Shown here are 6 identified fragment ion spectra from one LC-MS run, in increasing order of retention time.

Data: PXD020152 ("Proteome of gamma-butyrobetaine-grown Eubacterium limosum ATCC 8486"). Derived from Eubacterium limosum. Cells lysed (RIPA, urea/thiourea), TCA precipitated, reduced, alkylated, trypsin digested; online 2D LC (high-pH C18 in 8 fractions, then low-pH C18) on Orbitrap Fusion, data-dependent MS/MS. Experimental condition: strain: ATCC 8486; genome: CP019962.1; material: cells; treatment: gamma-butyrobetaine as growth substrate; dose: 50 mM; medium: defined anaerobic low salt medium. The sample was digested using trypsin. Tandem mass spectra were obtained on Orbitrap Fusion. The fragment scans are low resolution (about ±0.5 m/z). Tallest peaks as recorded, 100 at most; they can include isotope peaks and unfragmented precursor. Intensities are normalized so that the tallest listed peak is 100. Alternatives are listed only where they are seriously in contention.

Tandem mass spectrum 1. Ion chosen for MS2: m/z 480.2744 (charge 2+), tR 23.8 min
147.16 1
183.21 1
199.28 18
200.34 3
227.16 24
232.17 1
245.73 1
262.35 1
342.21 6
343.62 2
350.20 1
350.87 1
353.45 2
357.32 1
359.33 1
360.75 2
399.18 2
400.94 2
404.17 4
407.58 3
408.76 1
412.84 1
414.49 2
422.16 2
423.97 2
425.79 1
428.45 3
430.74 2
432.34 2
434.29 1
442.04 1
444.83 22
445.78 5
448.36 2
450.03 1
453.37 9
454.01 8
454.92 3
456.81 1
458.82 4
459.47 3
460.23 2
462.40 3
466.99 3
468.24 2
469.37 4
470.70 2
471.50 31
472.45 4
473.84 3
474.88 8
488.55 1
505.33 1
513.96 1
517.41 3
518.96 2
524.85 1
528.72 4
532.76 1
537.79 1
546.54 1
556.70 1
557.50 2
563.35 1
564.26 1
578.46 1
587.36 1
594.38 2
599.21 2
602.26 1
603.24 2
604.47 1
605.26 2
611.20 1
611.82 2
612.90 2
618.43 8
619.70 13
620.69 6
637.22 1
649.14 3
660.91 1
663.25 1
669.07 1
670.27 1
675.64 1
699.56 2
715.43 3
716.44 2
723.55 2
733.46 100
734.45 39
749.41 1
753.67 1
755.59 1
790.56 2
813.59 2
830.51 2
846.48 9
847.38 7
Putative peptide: ILDTLQEK
Probability: 0.95
Fragment ions:
733.46  y6
734.45  y6 isotope
471.50  prec-H2O 2+
227.16  b2
199.28  a2
846.48  y7
618.43  y5
342.21  b3
404.17  y3
517.41  y4
715.43  y6-H2O

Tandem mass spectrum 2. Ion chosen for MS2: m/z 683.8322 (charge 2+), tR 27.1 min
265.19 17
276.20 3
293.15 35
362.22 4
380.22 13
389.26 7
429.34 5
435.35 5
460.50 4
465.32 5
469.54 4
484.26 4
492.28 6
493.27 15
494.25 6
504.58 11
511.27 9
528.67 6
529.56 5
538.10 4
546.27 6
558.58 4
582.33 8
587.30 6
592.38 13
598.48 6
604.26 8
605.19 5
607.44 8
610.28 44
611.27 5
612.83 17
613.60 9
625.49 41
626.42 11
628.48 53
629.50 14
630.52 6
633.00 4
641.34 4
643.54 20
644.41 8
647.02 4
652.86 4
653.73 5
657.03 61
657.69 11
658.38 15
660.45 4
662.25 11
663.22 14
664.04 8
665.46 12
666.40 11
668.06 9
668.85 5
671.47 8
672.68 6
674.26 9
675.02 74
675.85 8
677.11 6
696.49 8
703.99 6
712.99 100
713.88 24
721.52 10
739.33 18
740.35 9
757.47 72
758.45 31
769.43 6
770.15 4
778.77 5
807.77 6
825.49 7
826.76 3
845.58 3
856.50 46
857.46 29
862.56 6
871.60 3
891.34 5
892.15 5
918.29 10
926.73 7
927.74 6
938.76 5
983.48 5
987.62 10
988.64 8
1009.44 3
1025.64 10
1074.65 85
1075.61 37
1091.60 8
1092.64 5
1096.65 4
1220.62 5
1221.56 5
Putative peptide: YESMVEPAALEK
Probability: 0.99
Fragment ions:
1074.65  y10
675.02  prec-H2O 2+
757.47  y7
628.48  y6
856.50  y8
610.28  b5
1075.61  y10 isotope
293.15  b2
758.45  y7 isotope
857.46  y8 isotope
739.33  b6
265.19  a2
493.27  b4-H2O
629.50  y6 isotope
592.38  b5-H2O
380.22  b3
987.62  y9
511.27  b4
740.35  b6 isotope
582.33  a5
988.64  y9 isotope
1091.60  b10
389.26  y3
494.25  b4-H2O isotope
1092.64  b10 isotope
1220.62  b11
611.27  b5 isotope
362.22  b3-H2O
276.20  y2

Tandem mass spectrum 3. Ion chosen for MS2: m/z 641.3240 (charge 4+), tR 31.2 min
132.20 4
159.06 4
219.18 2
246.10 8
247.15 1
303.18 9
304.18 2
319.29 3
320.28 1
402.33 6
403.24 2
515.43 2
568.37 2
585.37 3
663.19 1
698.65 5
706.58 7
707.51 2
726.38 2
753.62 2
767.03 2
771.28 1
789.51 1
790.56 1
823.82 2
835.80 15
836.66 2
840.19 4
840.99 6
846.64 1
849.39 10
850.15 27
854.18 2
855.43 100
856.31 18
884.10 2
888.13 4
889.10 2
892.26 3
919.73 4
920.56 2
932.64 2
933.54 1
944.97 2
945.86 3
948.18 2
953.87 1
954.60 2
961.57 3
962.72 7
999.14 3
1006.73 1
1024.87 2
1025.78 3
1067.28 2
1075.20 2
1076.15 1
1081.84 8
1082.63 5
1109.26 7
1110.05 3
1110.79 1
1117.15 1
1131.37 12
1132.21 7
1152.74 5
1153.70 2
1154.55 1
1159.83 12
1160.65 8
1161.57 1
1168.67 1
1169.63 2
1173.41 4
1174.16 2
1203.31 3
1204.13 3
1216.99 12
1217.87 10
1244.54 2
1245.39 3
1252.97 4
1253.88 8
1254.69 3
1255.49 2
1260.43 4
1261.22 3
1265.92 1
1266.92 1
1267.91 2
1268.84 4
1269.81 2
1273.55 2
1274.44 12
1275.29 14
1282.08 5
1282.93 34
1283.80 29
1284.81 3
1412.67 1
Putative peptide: NSIVHTGAIIEDGAHLENC(+57.02)IVGSR
Probability: 0.90
Fragment ions:
835.80  y15 2+
319.29  y3
892.26  y16 2+
568.37  b11 2+

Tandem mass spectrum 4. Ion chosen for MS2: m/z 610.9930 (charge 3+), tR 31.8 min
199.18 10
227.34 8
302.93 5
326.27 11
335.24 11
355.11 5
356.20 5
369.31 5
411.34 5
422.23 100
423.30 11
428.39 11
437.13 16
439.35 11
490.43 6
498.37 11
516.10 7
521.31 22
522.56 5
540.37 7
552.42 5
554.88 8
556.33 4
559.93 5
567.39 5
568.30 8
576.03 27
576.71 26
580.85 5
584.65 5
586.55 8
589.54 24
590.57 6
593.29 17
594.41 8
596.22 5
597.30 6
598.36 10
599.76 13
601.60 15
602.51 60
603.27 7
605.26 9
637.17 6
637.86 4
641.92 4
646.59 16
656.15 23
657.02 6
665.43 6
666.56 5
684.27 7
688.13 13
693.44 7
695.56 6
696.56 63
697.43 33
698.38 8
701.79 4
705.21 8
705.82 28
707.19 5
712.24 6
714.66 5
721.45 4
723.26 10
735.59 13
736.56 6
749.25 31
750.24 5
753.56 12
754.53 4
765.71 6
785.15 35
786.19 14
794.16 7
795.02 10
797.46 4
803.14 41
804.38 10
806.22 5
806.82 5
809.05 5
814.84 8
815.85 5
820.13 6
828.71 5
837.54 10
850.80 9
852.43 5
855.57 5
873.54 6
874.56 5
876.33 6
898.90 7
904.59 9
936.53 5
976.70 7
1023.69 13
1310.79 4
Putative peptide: ILVITASPLAEDSVSC(+57.02)R
Probability: 0.99
Fragment ions:
422.23  y3
696.56  b14-H2O 2+ or y13 2+
803.14  y15 2+
749.25  b15 2+
705.82  b14 2+
656.15  b13 2+
521.31  y4
593.29  b6-H2O
646.59  y12 2+
753.56  y14 2+
423.30  y3 isotope
439.35  b4
335.24  y2
326.27  b3
199.18  a2
723.26  y6
605.26  prec-H2O 3+
594.41  b6-H2O isotope
554.88  b11 2+
227.34  b2
540.37  b5
490.43  b10 2+
852.43  y7
567.39  y10 2+
1310.79  b13

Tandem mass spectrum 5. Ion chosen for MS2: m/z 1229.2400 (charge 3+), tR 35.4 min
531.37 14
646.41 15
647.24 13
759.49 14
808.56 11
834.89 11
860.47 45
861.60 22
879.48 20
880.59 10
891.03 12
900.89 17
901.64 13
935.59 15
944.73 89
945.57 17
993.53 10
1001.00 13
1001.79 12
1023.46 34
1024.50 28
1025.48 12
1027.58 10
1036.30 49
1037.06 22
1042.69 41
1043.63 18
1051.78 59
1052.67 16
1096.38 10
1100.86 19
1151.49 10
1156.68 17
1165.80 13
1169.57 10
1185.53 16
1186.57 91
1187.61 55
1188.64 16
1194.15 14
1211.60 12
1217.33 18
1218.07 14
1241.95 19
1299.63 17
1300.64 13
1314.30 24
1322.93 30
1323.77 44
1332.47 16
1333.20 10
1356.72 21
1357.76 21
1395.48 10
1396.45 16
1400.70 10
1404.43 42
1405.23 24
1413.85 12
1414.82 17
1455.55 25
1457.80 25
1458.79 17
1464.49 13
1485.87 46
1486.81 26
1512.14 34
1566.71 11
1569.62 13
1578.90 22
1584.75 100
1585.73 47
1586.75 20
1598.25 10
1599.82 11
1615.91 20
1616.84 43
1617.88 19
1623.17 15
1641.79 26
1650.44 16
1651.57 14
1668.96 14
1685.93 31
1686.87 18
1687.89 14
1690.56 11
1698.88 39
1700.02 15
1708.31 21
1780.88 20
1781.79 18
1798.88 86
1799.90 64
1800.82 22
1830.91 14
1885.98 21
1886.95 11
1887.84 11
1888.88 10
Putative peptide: ISLESGEYYGEQEVTLSNAGTGTIYYTLDGSDPR
Probability: 0.99
Fragment ions:
1584.75  b14
1186.57  y10
944.73  y18 2+
1798.88  b16
1799.90  b16 isotope
1051.78  y20 2+
1187.61  y10 isotope
1036.30  b19 2+
1585.73  b14 isotope
1485.87  y27 2+
860.47  y8
1404.43  y26 2+
1042.69  b9 or y20-H2O 2+
1698.88  b32-H2O 2+
1023.46  y9
1685.93  b15
1322.93  y25 2+
1457.80  y13
861.60  y8 isotope
1356.72  b12
1357.76  b12 isotope
1885.98  b17
1615.91  y15
1780.88  b16-H2O
879.48  b8
1781.79  b16-H2O isotope
1458.79  y13 isotope
900.89  y17 2+
1299.63  y11
1650.44  b31 2+
1332.47  b25 2+
646.41  y6
759.49  y7
1194.15  b23 2+
531.37  y5
1165.80  y22 2+
1300.64  y11 isotope
1464.49  b27 2+
1413.85  b26 2+
1886.95  b17 isotope
808.56  y15 2+
1566.71  b14-H2O
880.59  b8 isotope
1400.70  y12
1169.57  y10-NH3

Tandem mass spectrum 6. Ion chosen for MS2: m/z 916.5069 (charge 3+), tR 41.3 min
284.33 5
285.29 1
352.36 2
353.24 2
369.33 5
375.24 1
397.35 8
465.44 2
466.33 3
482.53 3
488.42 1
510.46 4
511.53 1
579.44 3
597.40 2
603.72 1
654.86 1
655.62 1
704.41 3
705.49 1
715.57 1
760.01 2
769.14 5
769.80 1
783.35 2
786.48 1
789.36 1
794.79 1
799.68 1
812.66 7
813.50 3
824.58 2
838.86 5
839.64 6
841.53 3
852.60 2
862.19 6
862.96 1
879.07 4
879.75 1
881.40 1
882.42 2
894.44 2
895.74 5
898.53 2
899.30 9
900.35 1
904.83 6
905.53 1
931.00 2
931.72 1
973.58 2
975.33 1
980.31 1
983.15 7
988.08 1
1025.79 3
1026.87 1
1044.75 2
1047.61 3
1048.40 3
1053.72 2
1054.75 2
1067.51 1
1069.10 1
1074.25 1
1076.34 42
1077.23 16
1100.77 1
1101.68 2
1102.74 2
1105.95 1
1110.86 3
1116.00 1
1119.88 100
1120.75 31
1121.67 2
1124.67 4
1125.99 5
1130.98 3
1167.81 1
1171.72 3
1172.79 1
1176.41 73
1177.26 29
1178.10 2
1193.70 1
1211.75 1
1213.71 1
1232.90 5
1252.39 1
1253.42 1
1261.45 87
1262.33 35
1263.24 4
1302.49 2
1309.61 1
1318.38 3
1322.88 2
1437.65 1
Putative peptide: IIGLISGEELVSEVHAGEDVLVLLDK
Probability: 0.99
Fragment ions:
1119.88  y21 2+
1261.45  y24 2+
1176.41  y22 2+
1076.34  y20 2+
397.35  b4
983.15  y18 2+
812.66  y15 2+
862.19  y16 2+
1232.90  y23 2+
369.33  a4
284.33  b3
769.14  y14 2+
1124.67  b11
510.46  b5
704.41  y13 2+
1047.61  y19 2+
579.44  b6-H2O
1130.98  b22 2+
1171.72  y11
783.35  b8
760.01  y14-H2O 2+
1172.79  y11 isotope
511.53  b5 isotope